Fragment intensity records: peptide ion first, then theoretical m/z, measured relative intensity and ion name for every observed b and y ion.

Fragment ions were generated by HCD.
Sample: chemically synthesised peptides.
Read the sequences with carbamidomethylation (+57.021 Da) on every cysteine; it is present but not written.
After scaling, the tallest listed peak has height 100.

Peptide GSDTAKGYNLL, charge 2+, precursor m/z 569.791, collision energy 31
    (132.10, 38) [y1]
    (145.06, 14) [b2]
    (245.19, 23) [y2]
    (260.09, 5) [b3]
    (361.14, 7) [b4]
    (432.17, 11) [b5]
    (447.70, 10) [b9++]
    (504.24, 10) [b10++]
    (579.31, 5) [y5]
    (617.29, 6) [b7]
    (707.41, 10) [y6]
    (778.45, 11) [y7]
    (879.49, 9) [y8]
    (894.40, 100) [b9]
    (994.52, 6) [y9]
    (1007.48, 24) [b10]

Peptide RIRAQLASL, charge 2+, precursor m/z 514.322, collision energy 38
    (132.10, 100) [y1]
    (219.13, 100) [y2]
    (249.17, 11) [b4++]
    (313.20, 46) [b5++]
    (369.74, 28) [b6++]
    (405.26, 49) [b7++]
    (448.77, 54) [b8++]
    (497.33, 36) [b4]
    (738.47, 8) [b6]
    (758.45, 15) [y7]
    (809.51, 13) [b7]
    (871.54, 23) [y8]

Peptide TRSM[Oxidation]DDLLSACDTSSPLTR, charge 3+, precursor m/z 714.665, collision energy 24
    (175.12, 11) [y1]
    (243.66, 5) [y4++]
    (276.17, 8) [y2]
    (361.64, 6) [b6++]
    (389.25, 3) [y3]
    (418.18, 16) [b7++]
    (474.73, 26) [b8++]
    (486.30, 60) [y4]
    (492.22, 3) [b4]
    (518.24, 22) [b9++]
    (518.74, 60) [y9++]
    (553.76, 5) [b10++]
    (554.26, 23) [y10++]
    (573.34, 53) [y5]
    (597.77, 18) [y11++]
    (607.25, 2) [b5]
    (633.78, 8) [b11++]
    (654.32, 2) [y12++]
    (660.37, 74) [y6]
    (691.29, 9) [b12++]
    (710.86, 3) [y13++]
    (722.28, 23) [b6]
    (741.81, 23) [b13++]
    (761.42, 58) [y7]
    (785.33, 3) [b14++]
    (828.85, 3) [b15++]
    (835.36, 75) [b7]
    (876.44, 100) [y8]
    (948.45, 78) [b8]
    (1035.48, 29) [b9]
    (1036.47, 89) [y9]
    (1106.51, 47) [b10]
    (1107.51, 41) [y10]
    (1194.54, 33) [y11]
    (1266.55, 3) [b11]
    (1307.63, 3) [y12]
    (1381.57, 5) [b12]

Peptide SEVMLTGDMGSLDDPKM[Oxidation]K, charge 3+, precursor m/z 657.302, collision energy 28
    (147.11, 11) [y1]
    (217.08, 100) [b2]
    (294.15, 8) [y2]
    (316.15, 51) [b3]
    (447.19, 13) [b4]
    (503.75, 4) [y9++]
    (519.30, 49) [y4]
    (569.27, 8) [y10++]
    (626.78, 4) [y11++]
    (634.32, 13) [y5]
    (655.29, 30) [y12++]
    (705.82, 57) [y13++]
    (749.35, 9) [y6]
    (762.36, 58) [y14++]
    (827.88, 45) [y15++]
    (862.43, 4) [y7]
    (877.41, 30) [y16++]
    (949.47, 4) [y8]
    (1006.49, 19) [y9]
    (1137.53, 8) [y10]

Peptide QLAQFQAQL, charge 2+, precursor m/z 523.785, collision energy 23
    (132.10, 100) [y1]
    (242.15, 31) [b2]
    (260.16, 36) [y2]
    (313.19, 16) [b3]
    (331.20, 27) [y3]
    (441.25, 33) [b4]
    (459.26, 14) [y4]
    (588.31, 36) [b5]
    (606.32, 13) [y5]
    (716.37, 64) [b6]
    (787.41, 57) [b7]
    (915.47, 62) [b8]

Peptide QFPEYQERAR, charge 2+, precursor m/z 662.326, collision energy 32
    (175.12, 22) [y1]
    (246.16, 7) [y2]
    (276.13, 17) [b2]
    (373.19, 3) [b3]
    (402.26, 14) [y3]
    (411.71, 26) [y6++]
    (524.76, 100) [y8++]
    (531.30, 3) [y4]
    (575.27, 3) [b9++]
    (598.30, 21) [y9++]
    (659.36, 4) [y5]
    (822.42, 11) [y6]
    (951.46, 3) [y7]
    (1048.52, 48) [y8]
    (1149.53, 3) [b9]

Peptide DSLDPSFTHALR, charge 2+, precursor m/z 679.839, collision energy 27
    (175.12, 8) [y1]
    (203.07, 18) [b2]
    (288.20, 3) [y2]
    (316.15, 10) [b3]
    (359.24, 4) [y3]
    (372.71, 2) [y6++]
    (416.23, 2) [y7++]
    (431.18, 20) [b4]
    (464.75, 100) [y8++]
    (496.30, 6) [y4]
    (522.27, 24) [y9++]
    (578.81, 9) [y10++]
    (597.35, 11) [y5]
    (622.33, 6) [y11++]
    (744.42, 6) [y6]
    (831.45, 9) [y7]
    (928.50, 89) [y8]
    (1043.53, 23) [y9]
    (1071.47, 2) [b10]
    (1156.61, 2) [y10]
    (1184.56, 1) [b11]

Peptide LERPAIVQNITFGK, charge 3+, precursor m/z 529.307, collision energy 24
    (147.11, 1) [y1]
    (204.13, 6) [y2]
    (243.13, 1) [b2]
    (284.17, 2) [b5++]
    (340.71, 11) [b6++]
    (351.20, 8) [y3]
    (390.24, 19) [b7++]
    (399.24, 2) [b3]
    (404.22, 8) [y7++]
    (452.25, 27) [y4]
    (453.76, 8) [y8++]
    (454.27, 17) [b8++]
    (511.29, 12) [b9++]
    (565.33, 13) [y5]
    (567.32, 23) [b5]
    (567.84, 4) [b10++]
    (618.36, 3) [b11++]
    (672.39, 4) [y12++]
    (679.38, 49) [y6]
    (680.41, 100) [b6]
    (736.91, 4) [y13++]
    (779.48, 31) [b7]
    (807.44, 40) [y7]
    (906.50, 10) [y8]
    (907.54, 9) [b8]
    (1021.58, 5) [b9]

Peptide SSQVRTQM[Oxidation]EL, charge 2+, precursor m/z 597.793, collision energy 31
    (132.10, 26) [y1]
    (175.07, 52) [b2]
    (261.14, 22) [y2]
    (303.13, 48) [b3]
    (394.21, 17) [b7++]
    (402.20, 26) [b4]
    (408.18, 52) [y3]
    (467.72, 70) [b8++]
    (532.25, 39) [b9++]
    (558.30, 70) [b5]
    (659.35, 26) [b6]
    (787.41, 100) [b7]
    (793.39, 100) [y6]
    (892.46, 74) [y7]
    (934.44, 83) [b8]
    (1020.51, 39) [y8]
    (1063.48, 43) [b9]

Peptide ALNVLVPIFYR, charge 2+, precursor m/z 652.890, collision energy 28
    (175.12, 2) [y1]
    (185.13, 10) [b2]
    (299.17, 37) [b3]
    (338.18, 1) [y2]
    (348.20, 2) [y5++]
    (398.24, 29) [b4]
    (485.25, 2) [y3]
    (511.32, 16) [b5]
    (610.39, 8) [b6]
    (695.39, 100) [y5]
    (794.46, 62) [y6]
    (907.54, 84) [y7]
    (1006.61, 17) [y8]
    (1120.65, 13) [y9]

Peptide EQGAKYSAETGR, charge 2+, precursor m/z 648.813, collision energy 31
    (175.12, 7) [y1]
    (258.11, 9) [b2]
    (315.13, 8) [b3]
    (333.19, 19) [y3]
    (386.17, 7) [b4]
    (456.23, 19) [y8++]
    (462.23, 6) [y4]
    (520.26, 39) [y10++]
    (533.27, 18) [y5]
    (584.29, 25) [y11++]
    (620.30, 60) [y6]
    (677.33, 9) [b6]
    (783.36, 100) [y7]
    (911.46, 44) [y8]
    (982.50, 9) [y9]
    (1039.52, 56) [y10]

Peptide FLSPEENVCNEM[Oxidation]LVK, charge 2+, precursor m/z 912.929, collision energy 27
    (147.11, 7) [y1]
    (246.18, 5) [y2]
    (261.16, 18) [b2]
    (348.19, 10) [b3]
    (359.27, 3) [y3]
    (506.30, 3) [y4]
    (635.34, 2) [y5]
    (703.33, 2) [b6]
    (739.34, 100) [y12++]
    (749.39, 5) [y6]
    (782.85, 52) [y13++]
    (817.37, 1) [b7]
    (839.39, 1) [y14++]
    (909.42, 22) [y7]
    (916.44, 2) [b8]
    (1008.49, 8) [y8]
    (1122.53, 12) [y9]
    (1251.57, 9) [y10]
    (1319.56, 1) [b11]
    (1380.61, 4) [y11]
    (1477.67, 15) [y12]
    (1564.70, 8) [y13]

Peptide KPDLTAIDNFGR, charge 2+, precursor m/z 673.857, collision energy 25
    (175.12, 3) [y1]
    (226.15, 75) [b2]
    (341.18, 32) [b3]
    (379.21, 5) [y3]
    (454.27, 37) [b4]
    (493.25, 68) [y4]
    (555.31, 20) [b5]
    (608.28, 36) [y5]
    (609.81, 88) [y11++]
    (626.35, 13) [b6]
    (721.36, 52) [y6]
    (739.43, 17) [b7]
    (792.40, 61) [y7]
    (854.46, 40) [b8]
    (893.45, 80) [y8]
    (1006.53, 53) [y9]
    (1121.56, 85) [y10]
    (1218.61, 100) [y11]

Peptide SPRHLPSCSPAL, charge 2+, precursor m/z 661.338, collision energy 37
    (132.10, 9) [y1]
    (185.09, 16) [b2]
    (203.14, 12) [y2]
    (300.19, 62) [y3]
    (341.19, 20) [b3]
    (344.70, 9) [b6++]
    (387.22, 12) [y4]
    (388.21, 17) [b7++]
    (468.23, 9) [b8++]
    (478.25, 26) [b4]
    (511.75, 19) [b9++]
    (560.27, 8) [b10++]
    (591.34, 100) [b5]
    (595.79, 9) [b11++]
    (775.42, 13) [b7]
    (844.42, 16) [y8]
    (935.45, 12) [b8]
    (1022.48, 27) [b9]